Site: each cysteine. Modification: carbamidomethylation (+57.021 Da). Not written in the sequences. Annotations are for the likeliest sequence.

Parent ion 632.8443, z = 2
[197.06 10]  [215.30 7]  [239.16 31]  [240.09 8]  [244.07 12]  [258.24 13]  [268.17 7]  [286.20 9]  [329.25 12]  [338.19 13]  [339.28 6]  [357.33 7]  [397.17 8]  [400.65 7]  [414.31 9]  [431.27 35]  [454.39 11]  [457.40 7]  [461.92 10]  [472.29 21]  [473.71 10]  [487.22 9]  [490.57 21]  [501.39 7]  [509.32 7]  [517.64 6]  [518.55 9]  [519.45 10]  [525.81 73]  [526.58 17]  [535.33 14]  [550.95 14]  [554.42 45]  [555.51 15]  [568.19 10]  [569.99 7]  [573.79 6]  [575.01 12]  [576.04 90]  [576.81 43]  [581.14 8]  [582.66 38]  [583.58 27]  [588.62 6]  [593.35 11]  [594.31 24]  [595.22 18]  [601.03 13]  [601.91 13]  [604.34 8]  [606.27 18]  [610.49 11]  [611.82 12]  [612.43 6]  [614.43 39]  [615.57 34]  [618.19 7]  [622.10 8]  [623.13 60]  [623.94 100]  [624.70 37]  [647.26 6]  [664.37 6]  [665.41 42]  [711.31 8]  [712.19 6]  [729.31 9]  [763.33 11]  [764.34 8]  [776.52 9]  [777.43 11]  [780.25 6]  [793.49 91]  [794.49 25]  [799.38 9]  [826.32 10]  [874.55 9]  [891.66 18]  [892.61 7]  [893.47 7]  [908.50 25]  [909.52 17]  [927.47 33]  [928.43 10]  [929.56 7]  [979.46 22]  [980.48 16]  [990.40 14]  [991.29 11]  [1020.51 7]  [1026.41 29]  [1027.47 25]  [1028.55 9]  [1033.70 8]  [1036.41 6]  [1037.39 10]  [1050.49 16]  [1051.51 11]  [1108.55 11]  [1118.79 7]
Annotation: [(431.27, "y3 +RQK"), (594.31, "y4 +Y"), (665.41, "y5 +A"), (793.49, "y6 +Q"), (397.17, "y6^2"), (908.50, "y7 +D"), (979.46, "y8 +A"), (1050.49, "y9 +A"), (525.81, "y9^2"), (215.30, "b2 +LT"), (286.20, "b3 +A"), (357.33, "b4 +A"), (472.29, "b5 +D"), (414.31, "y3-17"), (268.17, "b3-18"), (258.24, "a3"), (329.25, "a4"), (623.94, "precursor-18^2"), (794.49, "y6 isotope"), (909.52, "y7 isotope"), (980.48, "y8 isotope"), (1051.51, "y9 isotope")]
First choice: LTAADQAYRQK
Estimated confidence: 0.99
Chemical formula: C54H89N17O18
Matched intensity: 34%
Cleavages seen: 7 of 10
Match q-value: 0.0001

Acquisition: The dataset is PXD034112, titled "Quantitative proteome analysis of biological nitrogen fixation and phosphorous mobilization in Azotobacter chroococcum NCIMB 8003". Sample conditions: organism: Azotobacter chroococcum; strain: NCIMB 8003; material: cells. Cleavage enzyme: trypsin. Tandem mass spectra were obtained on Orbitrap Fusion by means of CID fragmentation. Fragment tolerance: 0.5 m/z.